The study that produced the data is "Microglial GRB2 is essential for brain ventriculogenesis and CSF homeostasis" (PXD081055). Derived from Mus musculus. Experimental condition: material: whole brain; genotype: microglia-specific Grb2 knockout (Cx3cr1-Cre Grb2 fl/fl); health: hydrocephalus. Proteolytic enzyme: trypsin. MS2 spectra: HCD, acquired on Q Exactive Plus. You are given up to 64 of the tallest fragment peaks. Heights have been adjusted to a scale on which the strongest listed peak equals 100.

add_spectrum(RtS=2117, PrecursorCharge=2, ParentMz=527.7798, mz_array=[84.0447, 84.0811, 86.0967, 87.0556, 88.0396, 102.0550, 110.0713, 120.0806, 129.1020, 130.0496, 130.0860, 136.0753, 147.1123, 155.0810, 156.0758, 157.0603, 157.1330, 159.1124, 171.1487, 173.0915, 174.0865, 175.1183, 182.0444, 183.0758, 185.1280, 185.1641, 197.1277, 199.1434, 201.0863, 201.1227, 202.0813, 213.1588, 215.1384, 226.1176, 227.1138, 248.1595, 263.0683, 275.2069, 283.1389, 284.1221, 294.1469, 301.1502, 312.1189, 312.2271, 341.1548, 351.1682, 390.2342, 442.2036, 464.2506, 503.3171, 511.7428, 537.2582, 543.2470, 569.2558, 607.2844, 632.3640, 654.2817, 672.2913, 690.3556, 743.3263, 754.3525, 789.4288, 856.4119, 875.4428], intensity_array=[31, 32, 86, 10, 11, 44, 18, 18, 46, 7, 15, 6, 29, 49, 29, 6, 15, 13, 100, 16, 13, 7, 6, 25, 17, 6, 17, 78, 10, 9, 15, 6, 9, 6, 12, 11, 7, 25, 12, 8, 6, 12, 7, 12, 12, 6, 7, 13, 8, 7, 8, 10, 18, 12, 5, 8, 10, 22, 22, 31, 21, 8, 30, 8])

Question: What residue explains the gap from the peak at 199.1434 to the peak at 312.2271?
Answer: Between the peaks lies a gap of 113.0837, matching leucine or isoleucine (L/I), for which the residue mass is 113.0841.

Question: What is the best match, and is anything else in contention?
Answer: VVLAETTNAH
Confidence: 99%
Close rivals: n/a

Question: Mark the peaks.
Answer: imm E-H2O (84.0447) | imm L/I (86.0967) | imm N (87.0556) | imm E (102.0550) | imm H (110.0713) | y1 (156.0758) | a2 (171.1487) | b2 (199.1434) | y2 (227.1138) | b3 (312.2271) | y3 (341.1548) | y4 (442.2036) | y5 (543.2470) | y6-H2O (654.2817) | y6 (672.2913) | y7 (743.3263) | y8 (856.4119)

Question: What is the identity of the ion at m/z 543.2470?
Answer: m/z 543.2470 corresponds to y5, i.e. the last 5 residues (TTNAH), charge 1+.

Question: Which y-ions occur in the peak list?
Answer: y1, y2, y3, y4, y5, y6, y7 and y8.

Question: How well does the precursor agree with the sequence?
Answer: Computed m/z 527.7800, giving -0.4 ppm error.

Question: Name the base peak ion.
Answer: The peak at m/z 171.1487 is assigned to a2, which represents the first 2 residues (VV), charge 1+, minus CO.